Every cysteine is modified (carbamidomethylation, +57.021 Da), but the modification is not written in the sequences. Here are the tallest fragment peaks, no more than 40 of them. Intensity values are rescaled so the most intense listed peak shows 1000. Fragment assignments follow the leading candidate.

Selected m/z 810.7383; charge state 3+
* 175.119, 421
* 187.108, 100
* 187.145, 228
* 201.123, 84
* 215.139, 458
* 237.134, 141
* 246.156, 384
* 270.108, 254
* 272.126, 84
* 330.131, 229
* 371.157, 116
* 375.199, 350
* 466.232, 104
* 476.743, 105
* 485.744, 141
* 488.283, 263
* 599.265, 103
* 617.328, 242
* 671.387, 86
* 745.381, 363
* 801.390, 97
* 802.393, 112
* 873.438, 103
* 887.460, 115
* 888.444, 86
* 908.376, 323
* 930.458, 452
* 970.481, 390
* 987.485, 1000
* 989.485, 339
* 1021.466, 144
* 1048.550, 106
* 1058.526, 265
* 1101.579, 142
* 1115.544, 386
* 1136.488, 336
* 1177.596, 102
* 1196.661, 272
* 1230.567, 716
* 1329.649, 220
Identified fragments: 175.119 -> y1, 187.145 -> a2, 201.123 -> int(TV), 215.139 -> b2, 246.156 -> y2, 272.126 -> int(VDG), 375.199 -> y3, 485.744 -> b9-H2O²⁺, 488.283 -> y4, 617.328 -> y5, 745.381 -> y6, 873.438 -> y7, 887.460 -> b8, 930.458 -> y8, 970.481 -> b9-H2O, 987.485 -> y9, 1058.526 -> y10, 1101.579 -> b10, 1115.544 -> y11, 1230.567 -> y12, 1329.649 -> y13
Possible peptides:
  ITVDKDNTTIVDGAGGQQEIEAR: 0.99
Calculated monoisotopic mass: 2429.2034 Da
Mass error: -4.3 ppm
Explained intensity: 68%
Backbone bonds with an ion: 15 of 22
From protein: Chaperonin GroEL 2 (groEL2, Q1D2S1)
Position in protein: 322-344
Measured neutral mass: 2429.193 Da

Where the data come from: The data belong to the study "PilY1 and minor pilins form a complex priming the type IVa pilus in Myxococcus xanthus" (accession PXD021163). The origin of the sample is Myxococcus xanthus DK 1622. Conditions of this sample: strain: DK1622 derivative. Protein cleavage by trypsin. Instrument for these spectra: Q Exactive.